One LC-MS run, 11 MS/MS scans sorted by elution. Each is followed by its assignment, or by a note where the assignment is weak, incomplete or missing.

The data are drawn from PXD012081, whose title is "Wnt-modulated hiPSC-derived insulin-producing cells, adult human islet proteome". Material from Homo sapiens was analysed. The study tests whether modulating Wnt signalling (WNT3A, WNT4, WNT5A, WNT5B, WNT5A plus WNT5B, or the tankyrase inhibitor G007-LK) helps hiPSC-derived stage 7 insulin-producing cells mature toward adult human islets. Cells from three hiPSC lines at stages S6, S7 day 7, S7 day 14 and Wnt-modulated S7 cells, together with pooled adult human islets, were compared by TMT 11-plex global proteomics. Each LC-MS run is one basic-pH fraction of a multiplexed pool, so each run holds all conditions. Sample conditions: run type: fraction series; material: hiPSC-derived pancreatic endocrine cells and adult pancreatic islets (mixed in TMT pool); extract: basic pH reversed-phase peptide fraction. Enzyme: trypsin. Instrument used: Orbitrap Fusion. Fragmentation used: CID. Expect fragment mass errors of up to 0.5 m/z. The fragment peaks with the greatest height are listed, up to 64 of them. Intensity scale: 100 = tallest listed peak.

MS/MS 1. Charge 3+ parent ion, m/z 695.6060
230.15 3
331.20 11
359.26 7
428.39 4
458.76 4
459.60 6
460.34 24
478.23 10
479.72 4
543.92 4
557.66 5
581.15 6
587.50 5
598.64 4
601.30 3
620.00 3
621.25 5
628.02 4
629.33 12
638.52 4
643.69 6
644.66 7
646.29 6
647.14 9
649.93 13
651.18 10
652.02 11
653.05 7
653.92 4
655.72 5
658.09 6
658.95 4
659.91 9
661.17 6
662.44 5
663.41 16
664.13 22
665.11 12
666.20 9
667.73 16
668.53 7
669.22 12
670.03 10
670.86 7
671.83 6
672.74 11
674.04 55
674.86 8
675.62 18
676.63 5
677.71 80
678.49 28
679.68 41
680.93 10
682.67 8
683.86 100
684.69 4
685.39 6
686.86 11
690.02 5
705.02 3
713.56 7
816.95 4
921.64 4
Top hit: no reliable match
Neutral mass: 2083.796 Da

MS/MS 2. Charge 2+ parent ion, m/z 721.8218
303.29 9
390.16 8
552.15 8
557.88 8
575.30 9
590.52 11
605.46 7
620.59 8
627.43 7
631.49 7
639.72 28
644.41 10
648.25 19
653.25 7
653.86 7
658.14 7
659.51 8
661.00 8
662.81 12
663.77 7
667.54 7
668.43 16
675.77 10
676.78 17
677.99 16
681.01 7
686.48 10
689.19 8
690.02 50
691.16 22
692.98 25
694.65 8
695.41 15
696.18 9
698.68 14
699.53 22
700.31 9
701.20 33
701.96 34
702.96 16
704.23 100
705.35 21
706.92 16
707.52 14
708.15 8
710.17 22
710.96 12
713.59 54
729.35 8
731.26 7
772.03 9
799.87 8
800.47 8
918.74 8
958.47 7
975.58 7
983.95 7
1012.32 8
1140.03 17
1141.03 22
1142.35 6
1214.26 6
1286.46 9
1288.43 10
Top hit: no reliable match
Neutral mass: 1441.629 Da

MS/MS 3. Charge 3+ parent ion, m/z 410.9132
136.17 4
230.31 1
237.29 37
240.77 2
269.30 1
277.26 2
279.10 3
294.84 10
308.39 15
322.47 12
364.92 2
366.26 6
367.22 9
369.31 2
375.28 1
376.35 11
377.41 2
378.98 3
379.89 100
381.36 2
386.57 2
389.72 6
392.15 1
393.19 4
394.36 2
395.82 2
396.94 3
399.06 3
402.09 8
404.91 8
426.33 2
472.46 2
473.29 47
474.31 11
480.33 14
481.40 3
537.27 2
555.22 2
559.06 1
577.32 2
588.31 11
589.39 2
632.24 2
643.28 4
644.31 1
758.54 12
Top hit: unassigned
Neutral mass: 1229.718 Da

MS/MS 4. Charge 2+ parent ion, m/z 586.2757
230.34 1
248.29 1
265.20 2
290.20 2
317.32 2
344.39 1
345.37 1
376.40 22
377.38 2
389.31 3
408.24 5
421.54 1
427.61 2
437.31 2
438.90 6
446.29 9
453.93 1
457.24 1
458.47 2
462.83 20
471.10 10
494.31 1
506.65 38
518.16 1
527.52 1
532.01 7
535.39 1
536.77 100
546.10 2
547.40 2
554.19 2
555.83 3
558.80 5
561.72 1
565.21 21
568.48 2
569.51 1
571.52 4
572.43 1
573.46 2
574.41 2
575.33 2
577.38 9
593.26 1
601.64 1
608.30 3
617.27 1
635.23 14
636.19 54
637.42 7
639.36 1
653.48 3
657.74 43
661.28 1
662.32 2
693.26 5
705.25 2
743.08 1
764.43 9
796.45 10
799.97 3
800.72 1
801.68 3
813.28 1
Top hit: unknown
Neutral mass: 1170.537 Da

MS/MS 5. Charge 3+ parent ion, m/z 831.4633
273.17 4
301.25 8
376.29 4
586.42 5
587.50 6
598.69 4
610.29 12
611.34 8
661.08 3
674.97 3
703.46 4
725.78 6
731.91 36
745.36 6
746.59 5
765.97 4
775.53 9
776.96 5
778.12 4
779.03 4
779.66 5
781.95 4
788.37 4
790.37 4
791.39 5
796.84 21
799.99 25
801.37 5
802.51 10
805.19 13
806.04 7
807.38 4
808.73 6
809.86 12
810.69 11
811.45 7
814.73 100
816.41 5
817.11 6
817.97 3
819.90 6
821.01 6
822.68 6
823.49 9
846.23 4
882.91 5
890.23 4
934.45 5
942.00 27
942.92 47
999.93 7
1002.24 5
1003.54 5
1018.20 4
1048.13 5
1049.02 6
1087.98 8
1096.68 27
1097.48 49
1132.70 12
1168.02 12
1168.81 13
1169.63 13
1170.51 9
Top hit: (tmt)-APPDGMSGPRPVVLSGPSGAGK(tmt), 35%
Neutral mass: 2491.368 Da
What each peak is:
m/z 942.00: y18^2
m/z 1096.68: y21^2
m/z 610.29: b4
m/z 802.51: y7
m/z 301.25: b1
m/z 745.36: y6
m/z 1048.13: y20^2
m/z 376.29: y1
m/z 846.23: b15^2
m/z 273.17: a1

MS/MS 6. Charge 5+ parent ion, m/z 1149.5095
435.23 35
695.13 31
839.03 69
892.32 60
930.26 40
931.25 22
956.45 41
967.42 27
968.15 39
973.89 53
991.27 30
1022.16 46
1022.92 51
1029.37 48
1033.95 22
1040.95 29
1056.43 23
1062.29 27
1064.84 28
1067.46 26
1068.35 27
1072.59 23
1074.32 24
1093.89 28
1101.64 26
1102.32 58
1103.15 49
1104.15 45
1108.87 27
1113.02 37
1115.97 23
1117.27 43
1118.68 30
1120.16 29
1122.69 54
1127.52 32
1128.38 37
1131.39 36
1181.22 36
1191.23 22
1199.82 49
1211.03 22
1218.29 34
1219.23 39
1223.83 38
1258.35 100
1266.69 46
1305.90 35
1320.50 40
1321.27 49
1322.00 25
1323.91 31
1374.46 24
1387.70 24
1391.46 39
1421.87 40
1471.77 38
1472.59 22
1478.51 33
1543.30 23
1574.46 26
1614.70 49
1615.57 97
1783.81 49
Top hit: none found
Neutral mass: 5742.511 Da

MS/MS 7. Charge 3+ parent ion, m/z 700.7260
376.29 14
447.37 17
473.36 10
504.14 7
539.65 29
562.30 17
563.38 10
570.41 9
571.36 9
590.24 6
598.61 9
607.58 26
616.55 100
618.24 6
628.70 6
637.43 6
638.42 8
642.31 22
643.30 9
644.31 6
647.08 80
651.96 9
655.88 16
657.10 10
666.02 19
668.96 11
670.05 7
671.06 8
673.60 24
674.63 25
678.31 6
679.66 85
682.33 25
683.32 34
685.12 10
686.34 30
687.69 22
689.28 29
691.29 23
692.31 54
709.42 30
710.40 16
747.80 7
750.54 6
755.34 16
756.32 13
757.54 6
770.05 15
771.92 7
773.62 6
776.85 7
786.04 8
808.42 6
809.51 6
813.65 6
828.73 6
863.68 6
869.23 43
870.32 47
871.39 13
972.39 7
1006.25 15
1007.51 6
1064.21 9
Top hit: unidentified
Neutral mass: 2099.156 Da

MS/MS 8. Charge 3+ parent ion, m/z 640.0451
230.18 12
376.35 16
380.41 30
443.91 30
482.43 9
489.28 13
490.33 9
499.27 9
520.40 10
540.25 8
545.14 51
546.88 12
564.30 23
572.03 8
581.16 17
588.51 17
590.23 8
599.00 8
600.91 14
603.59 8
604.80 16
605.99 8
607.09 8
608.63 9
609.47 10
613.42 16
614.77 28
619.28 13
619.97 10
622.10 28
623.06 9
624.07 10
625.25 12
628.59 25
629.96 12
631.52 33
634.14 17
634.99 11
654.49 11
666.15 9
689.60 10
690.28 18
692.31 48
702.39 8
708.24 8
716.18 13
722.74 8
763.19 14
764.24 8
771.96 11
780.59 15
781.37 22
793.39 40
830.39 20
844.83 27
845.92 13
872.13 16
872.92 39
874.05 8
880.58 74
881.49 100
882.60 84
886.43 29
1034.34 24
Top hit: (tmt)-QMVLELSENLK(tmt)R, 35%
Neutral mass: 1917.113 Da
What each peak is:
m/z 545.14: y7^2
m/z 872.92: b11^2
m/z 380.41: y4^2
m/z 830.39: b5
m/z 588.51: b3
m/z 634.14: precursor-H2O^3
m/z 489.28: b2
m/z 609.47: y8^2
m/z 666.15: y9^2

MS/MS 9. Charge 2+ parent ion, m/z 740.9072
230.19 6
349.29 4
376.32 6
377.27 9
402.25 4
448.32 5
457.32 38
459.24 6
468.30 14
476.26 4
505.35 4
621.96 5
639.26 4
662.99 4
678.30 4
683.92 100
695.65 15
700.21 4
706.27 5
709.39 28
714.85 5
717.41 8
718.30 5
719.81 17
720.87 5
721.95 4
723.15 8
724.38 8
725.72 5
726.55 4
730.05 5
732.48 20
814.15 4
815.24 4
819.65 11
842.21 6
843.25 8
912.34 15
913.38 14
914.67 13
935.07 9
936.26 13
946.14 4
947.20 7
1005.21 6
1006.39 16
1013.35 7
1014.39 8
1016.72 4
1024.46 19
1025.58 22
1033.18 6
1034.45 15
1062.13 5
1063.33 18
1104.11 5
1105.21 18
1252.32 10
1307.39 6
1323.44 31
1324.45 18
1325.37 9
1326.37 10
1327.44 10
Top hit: none found
Neutral mass: 1479.800 Da

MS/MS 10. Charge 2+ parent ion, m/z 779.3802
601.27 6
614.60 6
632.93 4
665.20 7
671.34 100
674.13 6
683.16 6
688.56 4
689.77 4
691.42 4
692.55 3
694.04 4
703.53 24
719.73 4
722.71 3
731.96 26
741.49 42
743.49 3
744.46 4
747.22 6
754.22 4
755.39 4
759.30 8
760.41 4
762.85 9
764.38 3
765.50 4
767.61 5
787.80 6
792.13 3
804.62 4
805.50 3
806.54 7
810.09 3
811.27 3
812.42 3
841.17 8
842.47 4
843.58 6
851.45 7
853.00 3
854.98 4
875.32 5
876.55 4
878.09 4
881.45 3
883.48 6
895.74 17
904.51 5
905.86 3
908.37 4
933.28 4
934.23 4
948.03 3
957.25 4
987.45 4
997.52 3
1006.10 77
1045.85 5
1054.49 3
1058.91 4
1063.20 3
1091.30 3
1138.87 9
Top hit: unknown
Neutral mass: 1556.746 Da

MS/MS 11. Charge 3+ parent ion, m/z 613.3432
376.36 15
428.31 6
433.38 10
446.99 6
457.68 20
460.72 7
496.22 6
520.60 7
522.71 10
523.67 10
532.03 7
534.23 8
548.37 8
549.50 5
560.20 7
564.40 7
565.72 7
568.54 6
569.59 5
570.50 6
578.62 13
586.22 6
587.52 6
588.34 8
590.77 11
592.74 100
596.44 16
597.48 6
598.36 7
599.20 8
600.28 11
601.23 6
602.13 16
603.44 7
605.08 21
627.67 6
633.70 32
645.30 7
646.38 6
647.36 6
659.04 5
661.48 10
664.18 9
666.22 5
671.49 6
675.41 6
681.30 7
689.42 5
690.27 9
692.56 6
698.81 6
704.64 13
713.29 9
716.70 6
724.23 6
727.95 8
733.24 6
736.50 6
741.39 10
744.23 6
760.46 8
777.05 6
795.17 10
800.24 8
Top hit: none found
Neutral mass: 1837.008 Da